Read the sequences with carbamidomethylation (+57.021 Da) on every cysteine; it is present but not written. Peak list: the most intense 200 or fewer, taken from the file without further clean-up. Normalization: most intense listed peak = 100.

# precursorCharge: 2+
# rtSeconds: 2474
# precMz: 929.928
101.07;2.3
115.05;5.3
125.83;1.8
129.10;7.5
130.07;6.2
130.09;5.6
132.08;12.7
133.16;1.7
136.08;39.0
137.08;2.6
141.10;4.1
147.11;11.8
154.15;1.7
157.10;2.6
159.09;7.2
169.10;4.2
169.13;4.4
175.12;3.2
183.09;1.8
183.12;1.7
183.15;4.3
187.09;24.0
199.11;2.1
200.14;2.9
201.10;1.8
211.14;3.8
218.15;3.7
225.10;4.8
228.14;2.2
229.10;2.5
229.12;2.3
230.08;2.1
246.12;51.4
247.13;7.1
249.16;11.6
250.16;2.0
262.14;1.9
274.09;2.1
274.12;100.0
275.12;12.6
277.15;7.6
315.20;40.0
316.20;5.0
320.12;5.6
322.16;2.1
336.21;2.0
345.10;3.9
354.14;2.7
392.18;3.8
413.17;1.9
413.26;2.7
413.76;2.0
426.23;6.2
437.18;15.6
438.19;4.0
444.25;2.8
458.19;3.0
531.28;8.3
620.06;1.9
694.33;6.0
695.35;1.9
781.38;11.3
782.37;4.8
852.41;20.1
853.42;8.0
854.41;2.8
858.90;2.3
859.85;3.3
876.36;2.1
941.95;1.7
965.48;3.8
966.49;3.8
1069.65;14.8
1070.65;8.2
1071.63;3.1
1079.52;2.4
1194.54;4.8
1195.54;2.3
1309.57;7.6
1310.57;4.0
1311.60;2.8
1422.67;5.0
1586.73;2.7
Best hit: SWYLDDNIASYSEPAK [very strong]
Monoisotopic mass: 1857.8421 Da; Explained intensity: 68%; Cleavages seen: 10 of 15; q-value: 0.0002; Measured neutral mass: 1857.841 Da; Order taken from the database: S1-W2, L4-I8
Fragment assignments:
147.11	y1
218.15	y2
315.20	y3
444.25	y4
531.28	y5
694.33	y6
781.38	y7
852.41	y8
1422.67	y13
274.12	b2
437.18	b3
129.10	y1-18
130.09	y1-17
200.14	y2-18
426.23	y4-18
246.12	a2
141.10	internal PA-28
169.10	internal PA
228.14	internal NI
229.12	internal LD
230.08	internal DN
249.16	internal YL-28
277.15	internal YL
345.10	internal DDN
458.19	internal LDDN
136.08	imm. Y
159.09	imm. W
137.08	imm. Y isotope
247.13	a2 isotope
250.16	internal YL-28 isotope
275.12	b2 isotope
316.20	y3 isotope
438.19	b3 isotope
853.42	y8 isotope

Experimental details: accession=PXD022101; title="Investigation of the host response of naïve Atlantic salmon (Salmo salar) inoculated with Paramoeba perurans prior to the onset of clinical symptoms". Species sampled: Salmo salar. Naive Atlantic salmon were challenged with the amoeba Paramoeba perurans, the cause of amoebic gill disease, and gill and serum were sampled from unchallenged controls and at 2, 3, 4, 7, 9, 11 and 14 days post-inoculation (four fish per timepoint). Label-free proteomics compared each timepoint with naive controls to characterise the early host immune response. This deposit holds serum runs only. Recorded for this sample: material: blood serum. Digest: trypsin. Acquisition: HCD on Q Exactive.